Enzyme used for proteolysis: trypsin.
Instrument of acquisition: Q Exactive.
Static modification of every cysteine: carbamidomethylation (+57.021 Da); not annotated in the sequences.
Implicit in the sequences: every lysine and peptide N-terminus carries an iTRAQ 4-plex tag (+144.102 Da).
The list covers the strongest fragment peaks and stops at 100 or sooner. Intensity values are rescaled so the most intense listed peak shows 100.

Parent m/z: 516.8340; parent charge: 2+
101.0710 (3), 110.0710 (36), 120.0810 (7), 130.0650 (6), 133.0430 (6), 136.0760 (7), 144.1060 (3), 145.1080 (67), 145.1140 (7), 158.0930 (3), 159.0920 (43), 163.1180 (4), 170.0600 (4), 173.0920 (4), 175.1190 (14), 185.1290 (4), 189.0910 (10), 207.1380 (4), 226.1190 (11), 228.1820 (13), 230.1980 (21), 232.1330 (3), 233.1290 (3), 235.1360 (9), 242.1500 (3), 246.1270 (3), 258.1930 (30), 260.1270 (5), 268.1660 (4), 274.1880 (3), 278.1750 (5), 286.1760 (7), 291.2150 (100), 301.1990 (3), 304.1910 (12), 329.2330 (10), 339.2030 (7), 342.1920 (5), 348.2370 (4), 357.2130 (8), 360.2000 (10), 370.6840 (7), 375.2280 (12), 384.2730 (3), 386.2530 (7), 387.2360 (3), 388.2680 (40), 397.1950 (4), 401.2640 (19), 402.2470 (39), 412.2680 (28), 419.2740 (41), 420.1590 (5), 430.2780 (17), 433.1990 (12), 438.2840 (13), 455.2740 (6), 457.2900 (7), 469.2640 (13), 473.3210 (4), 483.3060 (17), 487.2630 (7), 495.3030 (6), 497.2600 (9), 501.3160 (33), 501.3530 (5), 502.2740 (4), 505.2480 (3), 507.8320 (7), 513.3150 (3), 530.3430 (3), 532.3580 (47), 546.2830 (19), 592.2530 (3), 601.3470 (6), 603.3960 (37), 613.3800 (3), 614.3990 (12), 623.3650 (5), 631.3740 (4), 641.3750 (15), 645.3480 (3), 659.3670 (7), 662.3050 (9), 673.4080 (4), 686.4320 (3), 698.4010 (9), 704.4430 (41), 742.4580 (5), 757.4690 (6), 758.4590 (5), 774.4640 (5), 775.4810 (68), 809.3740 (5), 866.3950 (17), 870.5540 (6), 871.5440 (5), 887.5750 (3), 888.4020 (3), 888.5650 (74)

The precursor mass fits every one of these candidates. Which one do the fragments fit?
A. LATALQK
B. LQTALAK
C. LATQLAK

A, i.e. LATALQK.

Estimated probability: 0.98
Fragment assignments: y(1) at 291.2150 | y(6) at 775.4810 | cleaved tag at 145.1080 | y(3) at 532.3580 | y(2) at 419.2740 | y(5) at 704.4430 | y(2)-NH3 at 402.2470 | y(4) at 603.3960 | b(4) at 501.3160 | b(1) at 258.1930 | b(3)-H2O at 412.2680 | a(1) at 230.1980 | y(2)-H2O at 401.2640 | b(4)-H2O at 483.3060 | b(3) at 430.2780 | b(5) at 614.3990 | b(2) at 329.2330 | int. ATAL at 357.2130 | prec-H2O²⁺ at 507.8320 | int. TAL at 286.1760 | y(6)-H2O at 757.4690 | b(6) at 742.4580 | y(6)-NH3 at 758.4590 | int. AL at 185.1290 | a(4) at 473.3210 | int. TAL-H2O at 268.1660 | int. AT at 173.0920 | y(1)-NH3 at 274.1880 | int. LQ at 242.1500 | Imm-Q at 101.0710 | y(5)-H2O at 686.4320